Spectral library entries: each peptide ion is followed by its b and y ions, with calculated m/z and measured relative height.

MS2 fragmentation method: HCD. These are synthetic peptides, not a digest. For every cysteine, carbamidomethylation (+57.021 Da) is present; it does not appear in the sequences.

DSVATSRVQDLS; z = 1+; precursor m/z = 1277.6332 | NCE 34
302.135 5 b3
373.172 7 b4
462.219 1 y4
474.219 6 b5
717.353 12 b7
804.421 4 y7
816.421 3 b8
905.469 2 y8
944.480 22 b9
976.506 2 y9
1059.506 100 b10
1075.574 3 y10
1162.606 65 y11
1172.591 9 b11

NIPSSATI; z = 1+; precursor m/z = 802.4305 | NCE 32
228.134 12 b2
233.150 9 y2
325.187 2 b3
391.219 2 y4
478.251 3 y5
570.288 3 b6
575.304 100 y6
671.336 3 b7
688.388 2 y7

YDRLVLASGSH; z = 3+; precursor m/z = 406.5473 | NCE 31
156.077 100 y1
194.085 4 y4^2+
218.103 2 b3^2+
229.603 3 y5^2+
243.109 23 y2
274.645 4 b4^2+
279.098 2 b2
286.145 1 y6^2+
300.130 26 y3
324.179 2 b5^2+
387.162 72 y4
435.199 34 b3
458.199 69 y5
470.272 3 y9^2+
527.786 10 y10^2+
548.283 43 b4
571.283 20 y6
647.351 78 b5
760.435 20 b6
831.472 3 b7